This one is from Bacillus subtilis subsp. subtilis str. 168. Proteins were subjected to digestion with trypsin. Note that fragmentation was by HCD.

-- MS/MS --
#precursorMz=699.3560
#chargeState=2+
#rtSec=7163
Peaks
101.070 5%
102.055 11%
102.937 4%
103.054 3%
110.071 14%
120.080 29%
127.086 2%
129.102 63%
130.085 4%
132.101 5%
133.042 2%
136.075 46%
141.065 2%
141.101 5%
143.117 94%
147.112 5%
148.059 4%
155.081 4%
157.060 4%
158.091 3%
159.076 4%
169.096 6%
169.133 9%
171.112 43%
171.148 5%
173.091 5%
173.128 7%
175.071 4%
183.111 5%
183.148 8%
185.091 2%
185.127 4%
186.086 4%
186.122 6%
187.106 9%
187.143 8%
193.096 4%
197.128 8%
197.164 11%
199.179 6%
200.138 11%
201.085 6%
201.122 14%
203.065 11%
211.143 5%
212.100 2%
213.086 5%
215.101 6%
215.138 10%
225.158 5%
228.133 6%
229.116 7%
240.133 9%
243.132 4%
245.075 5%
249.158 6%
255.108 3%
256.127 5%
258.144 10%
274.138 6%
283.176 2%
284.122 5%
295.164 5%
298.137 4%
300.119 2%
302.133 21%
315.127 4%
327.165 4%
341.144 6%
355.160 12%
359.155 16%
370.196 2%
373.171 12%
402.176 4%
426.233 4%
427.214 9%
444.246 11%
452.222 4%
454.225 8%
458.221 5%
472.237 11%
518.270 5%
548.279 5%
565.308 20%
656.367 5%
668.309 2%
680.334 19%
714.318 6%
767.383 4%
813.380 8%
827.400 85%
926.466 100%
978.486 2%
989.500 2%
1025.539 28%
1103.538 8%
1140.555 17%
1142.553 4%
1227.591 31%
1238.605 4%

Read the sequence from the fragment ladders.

Neutral mass 1396.697 Da (precursor m/z 699.3560, 2+).

For the y series, read from the C-terminus and start from water plus a proton (19.018):
y1 132.101: +113.083 = L/I
y2 295.164: +163.063 = Y
y? 565.308: +270.144 = a mass that would fit N + R
y? 680.334: +115.026 = D
y? 827.400: +147.066 = F
y? 926.466: +99.066 = V
y? 1025.539: +99.073 = V
y? 1140.555: +115.016 = D
y? 1227.591: +87.036 = S
MH+ exceeds the last y ion by 170.11, corresponding to a mass that would fit A + V, or G + L/I

b ladder (N-terminus first), start = proton (1.007):
b2 171.112: +170.105 = a mass that would fit A + V, or G + L/I
b3 258.144: +87.032 = S
b4 373.171: +115.027 = D
b5 472.237: +99.066 = V
b? 989.500: +517.263 = residues left unassigned
b? 1103.538: +114.038 = maybe N, or G + G
The whole peptide (MH+ - H2O) lies 276.16 above the last b ion, matching a mass that would fit L/I + Y

From b 989.500, y 565.308 and the neutral mass: 156.10 = R

Together the steps give <170.105>SDVVFDR<114.038>YL, with each open stretch written as its mass. Mass does not tell L from I, so L stands for either.

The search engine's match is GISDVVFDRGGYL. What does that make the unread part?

170.105 = GI (calculated 170.106)
114.038 = GG (calculated 114.043)
The whole peptide comes to 1396.699 Da, against 1396.697 measured.

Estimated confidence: 99%
Peak identities: y8 926.466 | a2 143.117 | y7 827.400 | Y immonium 136.075 | b2 171.112 | y11 1227.591 | F immonium 120.080 | y9 1025.539 | int SDV 302.133 | y5 565.308 | y6 680.334 | y10 1140.555 | int IS 201.122 | b4-18 355.160 | b4 373.171 | int SD 203.065 | a5 444.246 | b5 472.237 | b3 258.144 | b3-18 240.133 | int DV-28 187.106 | b11 1103.538 | b5-18 454.225 | int IS-28 173.128 | int DV 215.101 | y1 132.101 | int VFDR 518.270 | int SDV-18 284.122 | int IS-18 183.111 | y2 295.164 | y5-17 548.279 | int SD-28 175.071 | b9 989.500